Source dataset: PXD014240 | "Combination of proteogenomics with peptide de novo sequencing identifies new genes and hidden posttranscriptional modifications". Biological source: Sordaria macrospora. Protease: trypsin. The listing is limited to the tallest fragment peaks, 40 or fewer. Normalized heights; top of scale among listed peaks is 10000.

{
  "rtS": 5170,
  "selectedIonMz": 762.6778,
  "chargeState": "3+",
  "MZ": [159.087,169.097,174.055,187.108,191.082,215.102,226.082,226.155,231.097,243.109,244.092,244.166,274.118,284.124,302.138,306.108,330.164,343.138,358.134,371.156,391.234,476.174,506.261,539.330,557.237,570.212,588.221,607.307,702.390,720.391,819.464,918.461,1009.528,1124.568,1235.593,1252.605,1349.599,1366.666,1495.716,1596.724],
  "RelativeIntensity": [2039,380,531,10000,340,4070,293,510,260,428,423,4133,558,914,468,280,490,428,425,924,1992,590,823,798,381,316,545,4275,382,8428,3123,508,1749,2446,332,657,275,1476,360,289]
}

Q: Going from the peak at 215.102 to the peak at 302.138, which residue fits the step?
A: Gap: 87.036 | Match: serine (S) | Residue mass: 87.032

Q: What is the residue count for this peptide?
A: 19 residues.

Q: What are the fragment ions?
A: 187.108: a2 | 720.391: y6 | 607.307: y5 | 244.166: y2 | 215.102: b2 | 819.464: y7 | 1124.568: y9 | 391.234: y3 | 1009.528: y8 | 1366.666: y11 | 371.156: b4-H2O | 284.124: b3-H2O | 506.261: y4 | 1252.605: y10 | 274.118: internal SW | 226.155: y2-H2O | 330.164: internal ITD | 302.138: b3 | 243.109: internal NQ | 358.134: internal NQD | 244.092: internal EN | 702.390: y6-H2O | 557.237: b5-H2O | 1495.716: y12 | 1235.593: y10-NH3 | 226.082: internal EN-H2O | 306.108: internal DW(+3.99) | 231.097: internal TE

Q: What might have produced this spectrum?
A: DVSSWDTENQDW(+3.99)VITDFPK (highly likely, 90%)

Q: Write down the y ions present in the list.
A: y2, y3, y4, y5, y6, y7, y8, y9, y10, y11 and y12.

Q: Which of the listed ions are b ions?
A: b2 and b3.